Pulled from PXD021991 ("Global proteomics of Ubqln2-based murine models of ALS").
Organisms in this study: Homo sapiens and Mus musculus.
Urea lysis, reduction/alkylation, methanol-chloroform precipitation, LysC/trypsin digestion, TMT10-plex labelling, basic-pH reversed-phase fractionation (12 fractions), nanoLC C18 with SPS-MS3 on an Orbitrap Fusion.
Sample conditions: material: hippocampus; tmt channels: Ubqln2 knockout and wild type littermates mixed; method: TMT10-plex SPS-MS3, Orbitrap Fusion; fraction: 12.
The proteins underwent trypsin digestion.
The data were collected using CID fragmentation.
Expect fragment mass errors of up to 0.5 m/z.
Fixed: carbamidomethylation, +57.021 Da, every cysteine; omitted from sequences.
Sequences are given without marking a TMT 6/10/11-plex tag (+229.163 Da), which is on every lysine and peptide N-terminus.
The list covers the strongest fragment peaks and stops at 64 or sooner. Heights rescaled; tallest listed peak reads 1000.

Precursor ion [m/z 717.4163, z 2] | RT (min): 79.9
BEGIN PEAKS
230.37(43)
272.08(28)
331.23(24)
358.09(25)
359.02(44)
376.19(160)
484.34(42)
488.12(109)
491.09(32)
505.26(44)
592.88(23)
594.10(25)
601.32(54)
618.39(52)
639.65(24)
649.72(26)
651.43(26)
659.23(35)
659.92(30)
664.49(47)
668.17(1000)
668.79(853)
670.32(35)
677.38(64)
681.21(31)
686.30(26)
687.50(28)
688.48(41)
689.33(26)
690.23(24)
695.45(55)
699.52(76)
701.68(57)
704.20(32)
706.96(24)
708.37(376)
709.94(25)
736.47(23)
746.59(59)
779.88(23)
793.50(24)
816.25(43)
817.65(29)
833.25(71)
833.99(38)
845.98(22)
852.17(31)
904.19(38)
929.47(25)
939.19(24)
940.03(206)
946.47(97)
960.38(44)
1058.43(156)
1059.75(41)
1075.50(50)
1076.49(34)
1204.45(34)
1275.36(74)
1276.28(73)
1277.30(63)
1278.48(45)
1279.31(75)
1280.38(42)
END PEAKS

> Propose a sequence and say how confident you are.
EELSGALEK (very strong, 99%)

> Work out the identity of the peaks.
358.09 -> y1-H2O, 359.02 -> b1, 376.19 -> y1, 488.12 -> b2, 505.26 -> y2, 618.39 -> y3, 670.32 -> b4-H2O, 708.37 -> p-H2O(2+), 816.25 -> b6, 946.47 -> y7, 1058.43 -> b8, 1075.50 -> y8, 1076.49 -> y8 13C

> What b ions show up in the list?
b1, b2, b6 and b8.

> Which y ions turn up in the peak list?
y1, y2, y3, y7 and y8.

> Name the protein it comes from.
TATA element modulatory factor (Tmf1, B9EKI3, Mus musculus), residues 692 to 700.